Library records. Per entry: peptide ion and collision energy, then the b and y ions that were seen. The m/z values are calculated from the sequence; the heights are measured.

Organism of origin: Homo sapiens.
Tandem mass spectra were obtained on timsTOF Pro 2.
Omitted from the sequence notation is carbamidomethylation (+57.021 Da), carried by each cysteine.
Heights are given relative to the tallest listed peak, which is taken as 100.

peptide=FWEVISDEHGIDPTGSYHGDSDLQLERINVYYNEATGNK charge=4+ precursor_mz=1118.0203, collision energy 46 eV
318.177 45 y3
448.709 8 y8^2
490.262 100 y5
530.241 62 y9^2
675.350 45 b5
892.452 75 y15^2
896.411 35 y8
1059.474 44 y9
1158.543 43 y10
1272.585 41 y11
1385.670 62 y12
1464.652 50 b26^2

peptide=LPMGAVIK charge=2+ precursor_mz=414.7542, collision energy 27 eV
260.197 75 y2
359.265 70 y3
399.206 43 b4
430.302 17 y4
470.243 59 b5
487.324 99 y5
569.312 67 b6
618.364 100 y6
682.396 51 b7
715.417 78 y7

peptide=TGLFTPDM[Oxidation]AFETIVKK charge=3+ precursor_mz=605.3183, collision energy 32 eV
272.160 56 b3
374.276 45 y3
520.277 36 b5
588.408 21 y5
599.313 33 y10^2
647.839 100 y11^2
698.363 43 y12^2
717.451 29 y6
732.356 15 b7
771.897 45 y13^2
828.439 39 y14^2
856.950 15 y15^2
864.519 29 y7
879.392 9 b8
935.556 65 y8
950.429 13 b9
1294.671 16 y11
1395.719 19 y12

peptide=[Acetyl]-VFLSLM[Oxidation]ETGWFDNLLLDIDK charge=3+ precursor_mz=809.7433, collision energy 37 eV
375.224 45 y3
490.251 43 y4
603.335 100 y5
839.920 78 y14^2
913.438 22 y15^2
969.979 49 y16^2

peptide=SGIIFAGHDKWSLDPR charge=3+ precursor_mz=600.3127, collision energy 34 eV
258.145 44 b3
272.172 100 y2
500.283 42 y4
577.291 66 y9^2
587.315 22 y5
606.812 32 b11^2
641.320 40 y11^2
650.328 57 b12^2
714.855 38 y12^2
764.383 63 b14^2
771.397 47 y13^2
773.394 32 y6
827.939 37 y14^2
898.442 33 b9
901.489 30 y7
1016.516 32 y8
1026.537 26 b10
1153.575 22 y9
1210.596 30 y10
1299.648 17 b12
1428.702 5 y12

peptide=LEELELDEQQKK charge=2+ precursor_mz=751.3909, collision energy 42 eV
243.134 71 b2
372.177 51 b3
403.266 70 y3
485.261 13 b4
531.325 71 y4
614.303 44 b5
660.367 100 y5
727.387 33 b6
775.394 48 y6
842.414 35 b7
888.479 56 y7
1017.521 62 y8
1130.605 68 y9
1259.648 21 y10

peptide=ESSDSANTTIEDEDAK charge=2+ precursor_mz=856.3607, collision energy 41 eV
217.082 52 b2
333.177 37 y3
419.141 55 b4
462.219 47 y4
506.173 55 b5
577.210 100 b6
577.246 34 y5
691.253 48 b7
706.289 73 y6
792.301 68 b8
819.373 76 y7
893.348 46 b9
920.421 55 y8
1006.432 33 b10
1021.468 71 y9
1135.475 32 b11
1135.511 91 y10
1206.548 22 y11
1250.502 36 b12
1293.580 70 y12
1408.607 47 y13
1495.639 38 y14

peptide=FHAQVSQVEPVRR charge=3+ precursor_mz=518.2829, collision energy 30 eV
264.174 30 y4^2
285.135 48 b2
356.172 40 b3
442.259 47 y7^2
484.230 23 b4
527.341 19 y4
535.309 36 y9^2
599.339 28 y10^2
634.857 100 y11^2
656.384 24 y5
703.387 30 y12^2
755.452 18 y6
798.389 8 b7
883.511 18 y7
897.458 20 b8
970.543 20 y8
1069.611 14 y9

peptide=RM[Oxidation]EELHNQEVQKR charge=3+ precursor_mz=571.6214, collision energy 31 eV
406.690 100 b6^2
463.711 85 b7^2
527.740 78 b8^2
530.341 51 y4
562.229 54 b4
659.383 61 y5
675.313 83 b5
705.825 59 b11^2
778.878 48 y12^2
787.442 34 y6
812.372 48 b6
926.415 53 b7
1038.544 58 y8

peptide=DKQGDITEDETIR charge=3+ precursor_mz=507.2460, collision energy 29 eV
288.203 75 y2
372.188 78 b3
389.251 88 y3
518.293 54 y4
544.236 24 b5
633.320 100 y5
657.320 19 b6
762.363 48 y6
863.411 56 y7

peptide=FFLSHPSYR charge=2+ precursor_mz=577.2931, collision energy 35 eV
295.144 11 b2
338.182 17 y2
408.228 21 b3
425.214 15 y3
495.260 2 b4
522.267 100 y4
632.319 2 b5
659.326 11 y5
729.372 13 b6
746.358 47 y6
859.442 58 y7
1006.510 12 y8

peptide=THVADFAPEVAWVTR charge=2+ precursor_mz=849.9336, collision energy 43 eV
239.114 100 b2
338.182 67 b3
375.235 32 y3
409.219 31 b4
524.246 30 b5
561.314 7 y4
632.352 34 y5
671.315 67 b6
731.420 18 y6
742.352 42 b7
957.515 44 y8
1028.552 70 y9
1067.516 27 b10
1175.621 36 y10
1290.648 32 y11
1324.632 28 b12
1361.685 19 y12
1423.700 27 b13
1460.753 38 y13

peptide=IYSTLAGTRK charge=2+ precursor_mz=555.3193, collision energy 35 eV
277.155 31 b2
303.214 17 y2
364.187 30 b3
404.262 38 y3
461.283 26 y4
532.320 51 y5
645.404 51 y6
706.377 8 b7
746.452 13 y7
833.484 100 y8
963.526 9 b9
996.547 46 y9